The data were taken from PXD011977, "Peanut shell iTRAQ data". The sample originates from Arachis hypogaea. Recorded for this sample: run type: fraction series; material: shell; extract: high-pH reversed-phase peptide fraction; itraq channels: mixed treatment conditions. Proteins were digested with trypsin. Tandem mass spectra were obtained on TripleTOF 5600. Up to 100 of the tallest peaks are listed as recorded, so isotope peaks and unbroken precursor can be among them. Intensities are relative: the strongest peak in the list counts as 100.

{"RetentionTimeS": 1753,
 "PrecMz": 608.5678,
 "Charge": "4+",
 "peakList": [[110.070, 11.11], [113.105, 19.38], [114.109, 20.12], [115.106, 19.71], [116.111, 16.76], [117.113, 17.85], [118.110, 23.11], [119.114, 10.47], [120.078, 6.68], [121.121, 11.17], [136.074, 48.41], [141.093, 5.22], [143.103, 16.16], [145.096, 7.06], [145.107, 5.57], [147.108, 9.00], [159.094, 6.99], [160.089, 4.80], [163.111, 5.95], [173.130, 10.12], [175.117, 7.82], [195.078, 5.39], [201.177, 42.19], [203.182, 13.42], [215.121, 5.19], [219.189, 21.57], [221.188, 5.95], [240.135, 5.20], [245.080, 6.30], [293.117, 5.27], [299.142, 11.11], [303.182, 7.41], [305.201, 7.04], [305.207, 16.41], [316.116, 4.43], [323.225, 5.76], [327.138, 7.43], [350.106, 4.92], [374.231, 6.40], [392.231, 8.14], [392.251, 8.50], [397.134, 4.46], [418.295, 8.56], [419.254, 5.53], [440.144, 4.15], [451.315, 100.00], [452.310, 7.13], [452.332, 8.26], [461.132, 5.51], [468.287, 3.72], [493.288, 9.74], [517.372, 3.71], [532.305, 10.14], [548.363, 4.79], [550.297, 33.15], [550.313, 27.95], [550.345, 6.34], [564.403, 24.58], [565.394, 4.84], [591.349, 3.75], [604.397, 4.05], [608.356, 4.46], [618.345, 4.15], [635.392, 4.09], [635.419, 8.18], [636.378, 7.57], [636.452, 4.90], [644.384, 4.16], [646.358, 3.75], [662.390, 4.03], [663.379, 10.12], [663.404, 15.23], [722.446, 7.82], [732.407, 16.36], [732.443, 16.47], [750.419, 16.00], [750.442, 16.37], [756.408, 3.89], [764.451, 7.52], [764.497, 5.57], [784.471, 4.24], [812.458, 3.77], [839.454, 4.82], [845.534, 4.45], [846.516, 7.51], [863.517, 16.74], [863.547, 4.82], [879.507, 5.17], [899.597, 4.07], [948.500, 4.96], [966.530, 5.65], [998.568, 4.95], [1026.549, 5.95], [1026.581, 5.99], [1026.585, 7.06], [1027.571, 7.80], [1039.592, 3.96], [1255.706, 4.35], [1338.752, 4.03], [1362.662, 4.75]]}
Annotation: reporter ion at 113.11; reporter ion at 114.11; reporter ion at 115.11; reporter ion at 116.11; reporter ion at 117.11; reporter ion at 118.11; reporter ion at 119.11; reporter ion at 121.12; immonium Y at 136.07; int(DEA) at 316.12; y4-NH3 2+ at 374.23; b1 at 392.25; y1 at 451.32; b2 at 493.29; b3-H2O at 532.31; b3 at 550.31; y2 at 564.40; b4 at 663.40; b5-H2O at 732.41; b5 at 750.42; b6 at 863.52; y5 at 879.51; y6 at 966.53; b7 at 1026.58
Sequences that fit:
* (+304.21)-STGISLYYEM(+15.99)SDEALK(+304.21) (prob. 65%)
* (+304.21)-STGISLYYEMSDESLK(+304.21) (prob. 35%)
The fragments do not clearly separate these candidates.
Observed mass: 2430.242 Da